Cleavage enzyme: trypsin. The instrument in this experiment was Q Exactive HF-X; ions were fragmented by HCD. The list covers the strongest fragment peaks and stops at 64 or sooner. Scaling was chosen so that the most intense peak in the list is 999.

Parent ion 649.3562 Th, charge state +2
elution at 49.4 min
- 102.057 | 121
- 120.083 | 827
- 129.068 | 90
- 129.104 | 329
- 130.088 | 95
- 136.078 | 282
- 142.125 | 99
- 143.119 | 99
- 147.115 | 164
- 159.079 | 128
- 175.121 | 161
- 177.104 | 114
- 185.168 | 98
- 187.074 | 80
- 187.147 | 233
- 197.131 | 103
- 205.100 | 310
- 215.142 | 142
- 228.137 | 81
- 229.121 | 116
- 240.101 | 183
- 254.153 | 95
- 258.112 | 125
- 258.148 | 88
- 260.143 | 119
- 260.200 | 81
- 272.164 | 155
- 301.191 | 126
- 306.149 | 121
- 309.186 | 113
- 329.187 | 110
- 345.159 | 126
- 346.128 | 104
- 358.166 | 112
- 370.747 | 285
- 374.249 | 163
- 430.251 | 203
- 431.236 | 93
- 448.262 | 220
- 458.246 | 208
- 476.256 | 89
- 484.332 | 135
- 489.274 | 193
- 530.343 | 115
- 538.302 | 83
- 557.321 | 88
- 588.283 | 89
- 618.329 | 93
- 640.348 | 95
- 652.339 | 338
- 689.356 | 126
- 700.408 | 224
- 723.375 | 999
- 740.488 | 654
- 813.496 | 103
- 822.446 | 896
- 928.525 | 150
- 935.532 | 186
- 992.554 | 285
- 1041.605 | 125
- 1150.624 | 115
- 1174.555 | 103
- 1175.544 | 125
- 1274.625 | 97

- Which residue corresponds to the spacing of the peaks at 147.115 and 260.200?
  The spacing comes out at 113.085. That corresponds to leucine or isoleucine (L/I), residue mass 113.084.

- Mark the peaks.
  120.083 is imm F | 129.104 is y1-H2O | 130.088 is y1-NH3 | 136.078 is imm Y | 147.115 is y1 | 159.079 is internal-GT | 177.104 is a2 | 205.100 is b2 | 228.137 is internal-NL | 254.153 is internal-TGL-H2O | 260.200 is y2 | 272.164 is internal-TGL | 306.149 is b3 | 329.187 is internal-GTGL | 345.159 is b4-H2O | 374.249 is y3 | 448.262 is a5 | 458.246 is b5-H2O | 476.256 is b5 | 489.274 is y4 | 538.302 is y10-H2O++ | 557.321 is b6-H2O | 640.348 is prec-H2O++ | 652.339 is y5 | 723.375 is y6 | 822.446 is y7 | 935.532 is y8 | 992.554 is y9 | 1150.624 is y11

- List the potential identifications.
  #1 FGTGLVAYDNLK - 90%

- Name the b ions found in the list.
  b2, b3 and b5.